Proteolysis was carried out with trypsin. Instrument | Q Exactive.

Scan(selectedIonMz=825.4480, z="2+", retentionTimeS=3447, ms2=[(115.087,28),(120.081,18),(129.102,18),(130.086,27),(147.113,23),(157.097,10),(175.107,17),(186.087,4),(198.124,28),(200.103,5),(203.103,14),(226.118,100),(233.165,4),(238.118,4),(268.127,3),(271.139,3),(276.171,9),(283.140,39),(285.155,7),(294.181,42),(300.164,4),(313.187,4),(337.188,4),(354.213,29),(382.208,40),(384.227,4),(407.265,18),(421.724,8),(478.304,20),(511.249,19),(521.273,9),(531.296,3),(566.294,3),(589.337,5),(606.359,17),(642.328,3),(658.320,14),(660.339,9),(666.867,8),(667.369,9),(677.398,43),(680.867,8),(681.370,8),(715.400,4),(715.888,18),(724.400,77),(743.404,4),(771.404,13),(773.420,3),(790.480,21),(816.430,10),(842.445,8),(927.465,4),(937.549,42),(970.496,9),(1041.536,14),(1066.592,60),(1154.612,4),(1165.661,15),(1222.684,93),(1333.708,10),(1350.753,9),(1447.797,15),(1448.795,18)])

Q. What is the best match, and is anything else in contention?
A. TTPQGVEFLAQALFK, probability 99%

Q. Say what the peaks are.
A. 147.113 [y1], 294.181 [y2], 407.265 [y3], 478.304 [y4], 606.359 [y5], 677.398 [y6], 790.480 [y7], 937.549 [y8], 1066.592 [y9], 1165.661 [y10], 1222.684 [y11], 1350.753 [y12], 1447.797 [y13], 724.400 [y13²⁺], 203.103 [b2], 129.102 [y1-H2O], 130.086 [y1-NH3], 276.171 [y2-H2O], 589.337 [y5-NH3], 1333.708 [y12-NH3], 666.867 [y12-H2O²⁺], 715.400 [y13-H2O²⁺], 715.888 [y13-NH3²⁺], 566.294 [b6-H2O], 175.107 [a2], 157.097 [internal-GV], 186.087 [internal-QG], 198.124 [internal-PQ-CO], 200.103 [internal-AQ], 226.118 [internal-PQ], 271.139 [internal-AQA], 283.140 [internal-PQG], 285.155 [internal-QGV], 313.187 [internal-LAQ], 382.208 [internal-PQGV], 384.227 [internal-LAQA], 511.249 [internal-PQGVE], 658.320 [internal-PQGVEF], 120.081 [F immonium], 667.369 [y12-H2O²⁺+i], 1448.795 [y13+i]

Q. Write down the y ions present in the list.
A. y1, y2, y3, y4, y5, y6, y7, y8, y9, y10, y11, y12 and y13.